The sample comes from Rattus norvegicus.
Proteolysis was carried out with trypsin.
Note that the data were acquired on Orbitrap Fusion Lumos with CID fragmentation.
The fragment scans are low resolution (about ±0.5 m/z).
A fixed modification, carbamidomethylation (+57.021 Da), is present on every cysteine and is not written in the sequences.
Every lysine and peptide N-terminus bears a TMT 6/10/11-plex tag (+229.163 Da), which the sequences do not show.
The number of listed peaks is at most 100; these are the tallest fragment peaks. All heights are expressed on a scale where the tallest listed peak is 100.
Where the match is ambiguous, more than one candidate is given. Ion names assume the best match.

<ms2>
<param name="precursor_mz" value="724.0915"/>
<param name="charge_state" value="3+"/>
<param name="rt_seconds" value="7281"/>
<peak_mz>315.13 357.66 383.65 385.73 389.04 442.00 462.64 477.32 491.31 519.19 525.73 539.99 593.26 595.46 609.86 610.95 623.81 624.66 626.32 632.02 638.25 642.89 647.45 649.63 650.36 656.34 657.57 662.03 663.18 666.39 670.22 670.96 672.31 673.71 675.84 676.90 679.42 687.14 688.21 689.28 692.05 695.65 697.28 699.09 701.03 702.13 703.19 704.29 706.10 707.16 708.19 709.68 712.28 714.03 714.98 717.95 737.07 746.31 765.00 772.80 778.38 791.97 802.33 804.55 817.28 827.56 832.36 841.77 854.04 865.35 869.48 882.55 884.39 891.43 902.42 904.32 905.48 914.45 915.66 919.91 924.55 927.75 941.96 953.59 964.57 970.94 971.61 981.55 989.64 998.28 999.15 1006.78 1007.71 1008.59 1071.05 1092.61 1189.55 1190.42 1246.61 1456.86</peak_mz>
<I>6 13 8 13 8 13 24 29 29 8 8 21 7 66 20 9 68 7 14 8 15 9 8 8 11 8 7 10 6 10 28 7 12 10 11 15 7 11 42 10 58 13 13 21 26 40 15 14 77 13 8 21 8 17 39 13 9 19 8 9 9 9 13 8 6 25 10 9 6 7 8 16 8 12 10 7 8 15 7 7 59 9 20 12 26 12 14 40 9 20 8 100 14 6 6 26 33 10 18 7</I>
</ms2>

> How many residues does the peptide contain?
19 residues.

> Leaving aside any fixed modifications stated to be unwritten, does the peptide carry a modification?
None.

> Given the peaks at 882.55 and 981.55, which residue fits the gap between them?
Measured gap 99.00 versus residue mass 99.07: a match to valine (V).

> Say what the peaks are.
385.73 (y7++) | 827.56 (y8) | 924.55 (y9) | 1092.61 (y11) | 1189.55 (y12) | 595.46 (y12++) | 1456.86 (y15) | 914.45 (y18++) | 882.55 (b6) | 442.00 (b6++) | 981.55 (b7) | 491.31 (b7++) | 539.99 (b8++) | 623.81 (b10++) | 672.31 (b11++) | 701.03 (b12++) | 891.43 (b16++) | 941.96 (b17++) | 656.34 (y6-NH3) | 964.57 (b7-NH3) | 692.05 (b12-H2O++) | 989.64 (b18-H2O++) | 953.59 (a7) | 1190.42 (y12 M+1)

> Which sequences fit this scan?
- LQSRPAVPPAPGPGQVTLR: 99%

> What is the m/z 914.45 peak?
The ion observed at m/z 914.45 is y18++. It represents the last 18 residues (QSRPAVPPAPGPGQVTLR), charge 2+.

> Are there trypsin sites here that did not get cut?
The peptide contains none.

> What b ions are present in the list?
b6, b7, b8, b10, b11, b12, b16 and b17.

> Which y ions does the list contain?
y7, y8, y9, y11, y12, y15 and y18.